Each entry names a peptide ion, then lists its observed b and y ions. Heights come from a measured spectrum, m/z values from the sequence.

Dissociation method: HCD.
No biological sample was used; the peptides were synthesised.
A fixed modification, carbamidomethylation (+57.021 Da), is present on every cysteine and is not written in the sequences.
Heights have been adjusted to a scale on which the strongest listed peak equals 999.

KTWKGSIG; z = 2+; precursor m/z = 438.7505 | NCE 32
189.123	303	y2
230.150	121	b2
344.692	61	b6^2
401.235	121	b7^2
416.229	212	b3
461.272	999	y5
544.324	393	b4
601.346	121	b5
647.351	817	y6
688.378	272	b6
748.399	969	y7

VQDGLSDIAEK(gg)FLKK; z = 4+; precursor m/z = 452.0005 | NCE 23
147.113	40	y1
228.134	70	b2
275.208	20	y2
326.531	20	y7^3
343.161	30	b3
364.225	80	y8^3
388.292	10	y3
389.253	20	y5^2
400.183	330	b4
402.568	40	y9^3
431.578	220	y10^3
453.774	100	y6^2
489.293	999	y7^2
513.267	210	b5
535.360	10	y4
545.835	519	y8^2
569.309	20	y14^3
600.299	30	b6
603.348	659	y9^2
646.864	719	y10^2
715.326	270	b7
777.498	10	y5
977.578	20	y7

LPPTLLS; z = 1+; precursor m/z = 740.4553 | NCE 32
211.144	310	b2
308.197	50	b3
409.245	390	b4
522.329	609	b5
530.318	130	y5
627.371	999	y6
635.413	320	b6

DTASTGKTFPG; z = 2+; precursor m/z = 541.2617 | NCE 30
173.092	999	y2
217.082	260	b2
288.119	60	b3
320.160	60	y3
354.190	20	y7^2
375.151	40	b4
533.220	20	b6
549.303	20	y5
606.325	160	y6
661.315	30	b7
707.372	140	y7
762.363	80	b8
794.404	250	y8
865.441	170	y9
909.431	170	b9

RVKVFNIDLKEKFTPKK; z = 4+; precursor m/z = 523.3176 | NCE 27
147.113	605	y1
275.208	53	y2
315.708	105	b5^2
372.261	131	y3
374.739	53	y6^2
384.272	53	b3
429.271	53	b7^2
439.261	79	y7^2
448.266	53	b11^3
473.308	79	y4
483.340	79	b4
486.785	868	b8^2
490.965	447	b12^3
503.308	53	y8^2
536.643	53	y13^3
539.987	131	b13^3
543.327	79	b9^2
559.850	500	y9^2
569.666	26	y14^3
573.670	79	b14^3
606.021	79	b15^3
607.374	79	b10^2
617.364	263	y10^2
620.377	158	y5
648.719	999	b16^3
673.906	131	y11^2
730.927	158	y12^2
744.452	26	b6
748.472	26	y6
804.461	53	y13^2
860.001	79	b14^2
877.514	53	y7
972.562	53	b8

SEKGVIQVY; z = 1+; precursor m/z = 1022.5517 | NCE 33
182.081	50	y1
217.082	50	b2
281.150	40	y2
345.177	140	b3
402.198	529	b4
409.208	40	y3
501.267	999	b5
614.351	639	b6
742.409	290	b7
806.477	150	y7
841.478	290	b8

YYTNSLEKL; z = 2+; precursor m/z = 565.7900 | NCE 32
132.102	50	y1
260.197	380	y2
327.134	250	b2
389.239	180	y3
428.182	50	b3
502.324	80	y4
589.356	170	y5
703.398	210	y6
804.446	999	y7
967.509	290	y8

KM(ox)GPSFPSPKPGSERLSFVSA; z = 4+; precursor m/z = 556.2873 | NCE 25
177.087	430	y2
381.186	10	b7^2
424.702	20	b8^2
517.244	60	b5
520.279	80	y15^3
600.642	30	b17^3
649.665	300	b18^3
664.312	100	b6
682.687	999	b19^3
687.872	50	y13^2
711.698	430	b20^3
731.388	20	y14^2
779.915	160	y15^2
848.397	30	b8
973.993	10	b18^2